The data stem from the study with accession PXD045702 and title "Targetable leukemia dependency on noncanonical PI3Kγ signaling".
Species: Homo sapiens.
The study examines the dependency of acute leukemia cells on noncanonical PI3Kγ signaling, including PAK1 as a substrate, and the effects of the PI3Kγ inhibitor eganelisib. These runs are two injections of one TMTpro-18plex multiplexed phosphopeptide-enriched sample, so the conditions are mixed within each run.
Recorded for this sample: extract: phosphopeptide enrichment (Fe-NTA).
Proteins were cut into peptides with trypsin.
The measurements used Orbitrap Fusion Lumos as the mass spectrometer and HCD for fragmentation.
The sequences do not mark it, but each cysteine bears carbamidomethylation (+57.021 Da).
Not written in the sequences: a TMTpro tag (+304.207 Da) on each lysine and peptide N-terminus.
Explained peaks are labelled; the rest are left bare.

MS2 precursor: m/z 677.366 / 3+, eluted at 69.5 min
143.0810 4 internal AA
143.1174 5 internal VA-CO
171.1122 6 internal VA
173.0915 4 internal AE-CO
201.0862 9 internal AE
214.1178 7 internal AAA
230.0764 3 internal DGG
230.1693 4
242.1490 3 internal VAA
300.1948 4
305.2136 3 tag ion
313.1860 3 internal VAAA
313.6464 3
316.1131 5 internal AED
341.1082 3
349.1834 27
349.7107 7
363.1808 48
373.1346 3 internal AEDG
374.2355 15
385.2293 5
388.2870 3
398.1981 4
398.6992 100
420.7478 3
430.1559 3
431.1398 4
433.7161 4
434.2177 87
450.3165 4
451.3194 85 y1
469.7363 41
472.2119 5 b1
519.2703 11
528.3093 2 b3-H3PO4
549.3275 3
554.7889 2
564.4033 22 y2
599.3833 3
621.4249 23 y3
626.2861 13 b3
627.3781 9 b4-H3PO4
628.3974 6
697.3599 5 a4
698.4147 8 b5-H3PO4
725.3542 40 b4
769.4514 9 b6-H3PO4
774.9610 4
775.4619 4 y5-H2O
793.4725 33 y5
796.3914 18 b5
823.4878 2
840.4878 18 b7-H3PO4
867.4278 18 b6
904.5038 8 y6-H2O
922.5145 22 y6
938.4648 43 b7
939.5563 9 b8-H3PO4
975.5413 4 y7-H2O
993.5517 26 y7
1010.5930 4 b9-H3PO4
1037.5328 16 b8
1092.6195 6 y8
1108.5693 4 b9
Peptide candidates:
  S[Phospho]PGVAAAVAEDGGLK, probability 99%
Intensity explained: 56%; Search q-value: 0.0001; Measured neutral mass: 2029.076 Da; Stretches of unproven order: P2-G3, D11-G12